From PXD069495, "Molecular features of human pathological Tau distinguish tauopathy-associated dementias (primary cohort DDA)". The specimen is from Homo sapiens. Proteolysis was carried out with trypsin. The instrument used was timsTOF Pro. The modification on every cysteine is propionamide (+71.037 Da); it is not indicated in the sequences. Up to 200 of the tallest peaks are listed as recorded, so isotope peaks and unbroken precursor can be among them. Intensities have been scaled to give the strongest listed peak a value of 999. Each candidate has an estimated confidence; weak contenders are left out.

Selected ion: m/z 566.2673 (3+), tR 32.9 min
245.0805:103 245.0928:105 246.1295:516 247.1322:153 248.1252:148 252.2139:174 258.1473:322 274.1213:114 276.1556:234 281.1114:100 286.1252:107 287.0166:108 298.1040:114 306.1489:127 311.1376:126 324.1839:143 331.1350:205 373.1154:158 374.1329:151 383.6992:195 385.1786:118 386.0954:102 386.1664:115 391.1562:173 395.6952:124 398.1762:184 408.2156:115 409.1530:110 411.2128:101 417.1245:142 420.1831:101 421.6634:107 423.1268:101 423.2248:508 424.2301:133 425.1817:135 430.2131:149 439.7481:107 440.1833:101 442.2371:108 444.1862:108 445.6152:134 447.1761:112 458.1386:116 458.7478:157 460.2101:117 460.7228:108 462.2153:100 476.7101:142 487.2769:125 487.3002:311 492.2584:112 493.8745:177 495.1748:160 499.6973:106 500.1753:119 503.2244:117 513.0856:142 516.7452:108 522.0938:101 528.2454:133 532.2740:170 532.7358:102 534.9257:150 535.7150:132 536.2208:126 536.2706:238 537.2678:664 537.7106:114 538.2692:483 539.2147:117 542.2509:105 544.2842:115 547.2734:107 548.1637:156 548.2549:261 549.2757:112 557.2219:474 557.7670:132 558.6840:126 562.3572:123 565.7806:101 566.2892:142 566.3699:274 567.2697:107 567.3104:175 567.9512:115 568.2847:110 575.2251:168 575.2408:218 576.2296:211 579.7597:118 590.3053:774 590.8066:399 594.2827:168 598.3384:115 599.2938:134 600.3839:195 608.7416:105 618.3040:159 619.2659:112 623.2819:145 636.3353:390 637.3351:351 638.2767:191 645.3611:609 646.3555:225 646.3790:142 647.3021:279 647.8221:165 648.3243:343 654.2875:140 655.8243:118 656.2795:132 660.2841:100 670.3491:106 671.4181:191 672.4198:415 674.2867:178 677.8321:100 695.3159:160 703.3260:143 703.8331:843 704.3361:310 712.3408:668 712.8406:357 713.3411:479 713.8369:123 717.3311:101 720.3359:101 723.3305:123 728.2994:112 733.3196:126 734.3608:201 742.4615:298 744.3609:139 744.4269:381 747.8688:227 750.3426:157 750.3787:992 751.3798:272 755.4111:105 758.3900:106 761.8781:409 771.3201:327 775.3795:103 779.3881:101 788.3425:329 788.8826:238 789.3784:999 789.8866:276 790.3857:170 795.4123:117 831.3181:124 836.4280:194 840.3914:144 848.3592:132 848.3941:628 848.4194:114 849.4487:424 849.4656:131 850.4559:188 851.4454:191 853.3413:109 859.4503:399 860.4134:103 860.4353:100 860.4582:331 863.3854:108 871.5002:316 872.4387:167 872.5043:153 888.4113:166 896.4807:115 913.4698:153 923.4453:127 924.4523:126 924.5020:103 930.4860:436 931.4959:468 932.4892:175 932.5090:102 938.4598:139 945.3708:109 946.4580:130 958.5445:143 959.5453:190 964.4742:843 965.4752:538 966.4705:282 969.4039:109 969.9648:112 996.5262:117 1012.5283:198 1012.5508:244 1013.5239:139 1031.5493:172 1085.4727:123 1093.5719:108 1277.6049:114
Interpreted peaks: 276.16 y2 +EK, 423.22 y3 +F, 537.27 y4 +N, 636.34 y5 +V, 750.38 y6 +N, 849.45 y7 +V, 964.47 y8 +D, 590.31 y10^2 +SK, 647.82 y11^2 +D, 712.34 y12^2 +E, 761.88 y13^2 +V, 274.12 b2 +CV, 733.32 b6, 258.15 y2-H2O, 946.46 y8-H2O, 1277.60 y11-NH3, 703.83 y12-NH3^2, 831.32 b7-NH3, 246.13 a2, 247.13 a2+i, 424.23 y3+i, 538.27 y4+i, 590.81 y10^2+i, 704.34 y12-NH3^2+i, 712.84 y12^2+i, 713.34 y12^2+2i, 713.84 y12^2+3i, 751.38 y6+i, 850.46 y7+i, 965.48 y8+i, 966.47 y8+2i
Candidate: CVEDSKDVNVNFEK (almost certain)
PTMs: only the fixed ones
Molecular formula: C71H113N19O27S
Precursor error: +1.6 ppm
Explained intensity: 30%
Bond coverage: 11 of 13
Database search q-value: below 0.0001
Protein: Prostaglandin E synthase 3 (PTGES3, Q15185)
Position in protein: 20-33
Cleavage: one end was not made by the enzyme
Order not shown by the fragments: S5-K6, E13-K14